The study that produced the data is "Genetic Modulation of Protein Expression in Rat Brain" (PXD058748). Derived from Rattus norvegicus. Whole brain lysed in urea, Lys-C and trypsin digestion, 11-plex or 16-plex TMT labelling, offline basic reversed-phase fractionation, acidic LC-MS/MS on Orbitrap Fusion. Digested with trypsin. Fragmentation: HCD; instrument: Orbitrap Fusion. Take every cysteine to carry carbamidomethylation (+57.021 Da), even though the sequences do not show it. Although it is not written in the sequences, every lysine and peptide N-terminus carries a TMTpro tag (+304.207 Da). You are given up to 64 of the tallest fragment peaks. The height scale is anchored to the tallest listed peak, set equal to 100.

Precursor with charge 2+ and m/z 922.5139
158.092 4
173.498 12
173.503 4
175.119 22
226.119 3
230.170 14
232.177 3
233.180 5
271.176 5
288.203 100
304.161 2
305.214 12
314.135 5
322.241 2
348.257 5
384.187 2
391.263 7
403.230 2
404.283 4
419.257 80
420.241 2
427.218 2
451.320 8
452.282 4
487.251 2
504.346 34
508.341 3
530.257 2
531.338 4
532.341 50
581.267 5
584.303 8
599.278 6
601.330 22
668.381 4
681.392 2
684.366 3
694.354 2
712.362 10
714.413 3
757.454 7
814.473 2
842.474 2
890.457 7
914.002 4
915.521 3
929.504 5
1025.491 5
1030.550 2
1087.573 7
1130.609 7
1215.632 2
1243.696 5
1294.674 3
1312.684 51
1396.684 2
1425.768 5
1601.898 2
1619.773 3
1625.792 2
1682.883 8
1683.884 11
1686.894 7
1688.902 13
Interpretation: NIPQGTSQIPTDLR [very strong]
Calculated mass: 1843.0124 Da | Precursor error: +0.5 ppm | Protein's organism: Rattus norvegicus | Neutral mass: 1843.013 Da | Order not shown by the fragments: P10-T11
Peak labels: {"175.119": "y1+", "288.203": "y2+", "403.230": "y3+", "601.330": "y5+", "714.413": "y6+", "842.474": "y7+", "929.504": "y8+", "1030.550": "y9+", "1087.573": "y10+", "1215.632": "y11+", "1312.684": "y12+", "1425.768": "y13+", "419.257": "b1+", "532.341": "b2+", "757.454": "b4+", "814.473": "b5+", "915.521": "b6+", "1130.609": "b8+", "1243.696": "b9+", "158.092": "y1-NH3+", "271.176": "y2-NH3+", "487.251": "y4-NH3+", "584.303": "y5-NH3+", "1294.674": "y12-H2O+", "391.263": "a1+", "504.346": "a2+", "914.002": "parent-NH3++", "226.119": "internal PQ", "314.135": "internal PTD", "384.187": "internal PQGT", "427.218": "internal IPTD", "599.278": "internal PQGTSQ", "305.214": "intact tag"}